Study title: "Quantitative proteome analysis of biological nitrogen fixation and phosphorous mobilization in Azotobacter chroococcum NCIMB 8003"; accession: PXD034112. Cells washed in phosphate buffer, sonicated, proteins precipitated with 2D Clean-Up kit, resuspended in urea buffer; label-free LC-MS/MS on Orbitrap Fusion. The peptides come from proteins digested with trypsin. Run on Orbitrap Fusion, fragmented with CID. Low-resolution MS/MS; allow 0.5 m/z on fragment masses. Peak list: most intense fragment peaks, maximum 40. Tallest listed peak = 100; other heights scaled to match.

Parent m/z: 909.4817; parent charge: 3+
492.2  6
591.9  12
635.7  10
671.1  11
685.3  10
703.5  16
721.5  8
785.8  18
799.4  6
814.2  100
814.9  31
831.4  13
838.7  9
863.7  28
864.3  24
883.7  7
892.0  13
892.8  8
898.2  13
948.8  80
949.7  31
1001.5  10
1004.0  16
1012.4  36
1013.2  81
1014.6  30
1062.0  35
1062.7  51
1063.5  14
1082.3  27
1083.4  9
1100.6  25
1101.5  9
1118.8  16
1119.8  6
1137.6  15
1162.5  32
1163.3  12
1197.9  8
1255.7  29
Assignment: GC[Carbamidomethyl]DASLVQGLVGQTASPALLEEARQR - 99%
PTMs: carbamidomethylation on C2; Precursor mass error: +15.2 ppm; Matched intensity: 54%; Bond coverage: 14 of 25; Observed mass: 2725.423 Da
Interpreted peaks: y(15)^2+ 814.2, y(18)^2+ 948.8, y(19)^2+ 1012.4, y(20)^2+ 1062.0, y(22)^2+ 1162.5, y(8) 1014.6, y(16)^2+ 863.7, b(11) 1100.6, y(14)^2+ 785.8, y(21)^2+ 1118.8, b(7) 703.5, b(8) 831.4, y(10)^2+ 591.9, y(12)^2+ 671.1, b(10) 1001.5, y(11)^2+ 635.7, b(11) iso1 1101.5, y(23)^2+ 1197.9, y(13)^2+ 721.5